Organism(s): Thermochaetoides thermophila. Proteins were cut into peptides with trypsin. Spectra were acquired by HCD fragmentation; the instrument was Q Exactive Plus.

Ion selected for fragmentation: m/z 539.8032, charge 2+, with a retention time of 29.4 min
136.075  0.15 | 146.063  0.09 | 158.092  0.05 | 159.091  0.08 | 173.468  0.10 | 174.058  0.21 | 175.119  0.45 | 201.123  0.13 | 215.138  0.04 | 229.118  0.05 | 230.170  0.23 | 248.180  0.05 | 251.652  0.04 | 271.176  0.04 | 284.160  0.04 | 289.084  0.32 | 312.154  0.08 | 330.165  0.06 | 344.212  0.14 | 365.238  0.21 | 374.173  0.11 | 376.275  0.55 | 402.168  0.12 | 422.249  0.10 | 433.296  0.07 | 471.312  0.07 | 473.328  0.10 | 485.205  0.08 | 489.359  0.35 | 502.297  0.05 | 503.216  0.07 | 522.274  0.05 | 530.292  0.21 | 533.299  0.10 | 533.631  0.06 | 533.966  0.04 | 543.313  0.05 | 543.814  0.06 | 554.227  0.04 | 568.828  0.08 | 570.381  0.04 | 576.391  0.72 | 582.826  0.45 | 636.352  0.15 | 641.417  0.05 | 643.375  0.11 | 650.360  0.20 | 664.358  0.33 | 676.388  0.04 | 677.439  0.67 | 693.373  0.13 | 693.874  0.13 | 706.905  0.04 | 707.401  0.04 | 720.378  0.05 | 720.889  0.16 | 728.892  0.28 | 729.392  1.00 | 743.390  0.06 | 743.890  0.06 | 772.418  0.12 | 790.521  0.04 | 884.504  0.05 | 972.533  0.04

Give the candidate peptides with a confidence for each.
(+42.01)-MDLTSLK(+229.16) (confidence 0.99)

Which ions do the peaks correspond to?
576.39: y3; 677.44: y4; 376.28: y1; 489.36: y2; 289.08: b2; 230.17: intact tag; 174.06: b1; 402.17: b3; 374.17: a3; 146.06: a1; 312.15: int(DLT-H2O); 485.21: b4-H2O; 503.22: b4; 330.17: int(DLT); 790.52: y5

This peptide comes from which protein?
ENTH domain-containing protein (CTHT_0055380, G0SBZ9, Chaetomium thermophilum), residues 1 to 7.

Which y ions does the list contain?
y1, y2, y3, y4 and y5.

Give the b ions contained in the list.
b1, b2, b3 and b4.